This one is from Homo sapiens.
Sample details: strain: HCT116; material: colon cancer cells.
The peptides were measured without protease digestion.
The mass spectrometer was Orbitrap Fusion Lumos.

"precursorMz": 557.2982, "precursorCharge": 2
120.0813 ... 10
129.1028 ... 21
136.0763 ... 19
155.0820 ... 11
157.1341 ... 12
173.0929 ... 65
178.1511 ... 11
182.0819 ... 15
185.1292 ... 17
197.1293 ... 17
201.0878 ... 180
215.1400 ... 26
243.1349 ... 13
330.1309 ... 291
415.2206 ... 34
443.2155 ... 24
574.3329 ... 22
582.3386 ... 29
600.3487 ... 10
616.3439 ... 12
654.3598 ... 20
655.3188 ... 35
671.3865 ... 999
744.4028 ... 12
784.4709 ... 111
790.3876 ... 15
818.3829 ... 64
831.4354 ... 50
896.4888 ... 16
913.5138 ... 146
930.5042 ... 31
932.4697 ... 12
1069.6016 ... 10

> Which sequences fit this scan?
AEEIPSRIQA
Probability: 99%

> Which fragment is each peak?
{"y6": 671.3865, "b3": 330.1309, "b2": 201.0878, "y8": 913.5138, "y7": 784.4709, "a2": 173.0929, "a4": 415.2206, "internal-PSRIQ": 582.3386, "internal-EI-CO": 215.1400, "b4": 443.2155, "y5": 574.3329, "y6-NH3": 654.3598, "b8": 896.4888, "internal-EI": 243.1349}